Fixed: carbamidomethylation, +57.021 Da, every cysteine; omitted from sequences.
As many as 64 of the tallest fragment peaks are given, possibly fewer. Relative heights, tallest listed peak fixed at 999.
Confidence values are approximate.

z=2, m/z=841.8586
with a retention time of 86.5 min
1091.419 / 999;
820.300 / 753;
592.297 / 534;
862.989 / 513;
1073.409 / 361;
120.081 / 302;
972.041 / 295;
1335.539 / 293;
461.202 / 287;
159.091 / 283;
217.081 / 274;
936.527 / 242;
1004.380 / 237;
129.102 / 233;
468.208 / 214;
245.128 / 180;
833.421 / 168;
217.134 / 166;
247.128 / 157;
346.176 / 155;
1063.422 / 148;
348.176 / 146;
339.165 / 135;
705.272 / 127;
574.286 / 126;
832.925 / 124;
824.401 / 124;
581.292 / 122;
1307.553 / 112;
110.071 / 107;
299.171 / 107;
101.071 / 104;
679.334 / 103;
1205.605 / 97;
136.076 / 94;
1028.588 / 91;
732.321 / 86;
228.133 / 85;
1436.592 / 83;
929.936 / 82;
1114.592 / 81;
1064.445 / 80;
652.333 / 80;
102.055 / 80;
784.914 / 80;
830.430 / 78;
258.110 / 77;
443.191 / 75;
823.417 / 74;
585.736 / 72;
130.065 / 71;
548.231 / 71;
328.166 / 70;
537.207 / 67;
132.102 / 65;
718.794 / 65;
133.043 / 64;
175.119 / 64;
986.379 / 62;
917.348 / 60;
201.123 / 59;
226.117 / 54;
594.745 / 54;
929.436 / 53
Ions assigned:
ion	m/z
y1	132.102
y2	247.128
y3	348.176
y5	592.297
y6	679.334
b5	705.272
b6	820.300
b7	917.348
b8	1004.380
b9	1091.419
b10++	594.745
b11	1335.539
b12	1436.592
b12++	718.794
y5-H2O	574.286
b8-H2O	986.379
b9-H2O	1073.409
b9-H2O++	537.207
b10-H2O++	585.736
a9	1063.422
int. TD	217.081
int. PF-CO	217.134
int. PF	245.128
int. PFT-H2O	328.166
int. PFT	346.176
int. PFTD	461.202
imm. F	120.081
imm. C(cam)	133.043
imm. W	159.091
Best candidate: SRDWCDPSSPFTDL
Posterior probability: 99%
Chemical formula: C72H103N19O26S
Calculated mass: 1681.7042 Da
Explained intensity: 60%
Bond coverage: 9 of 13
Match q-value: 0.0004
Measured neutral mass: 1681.703 Da
Specificity: one end was not made by the enzyme

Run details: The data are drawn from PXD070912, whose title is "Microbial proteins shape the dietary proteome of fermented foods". The sample: material: tempeh; extract: SDS lysate, S-Trap tryptic peptides. Proteins were proteolysed with trypsin. Tandem mass spectra were obtained on Orbitrap Exploris 480 by means of HCD fragmentation.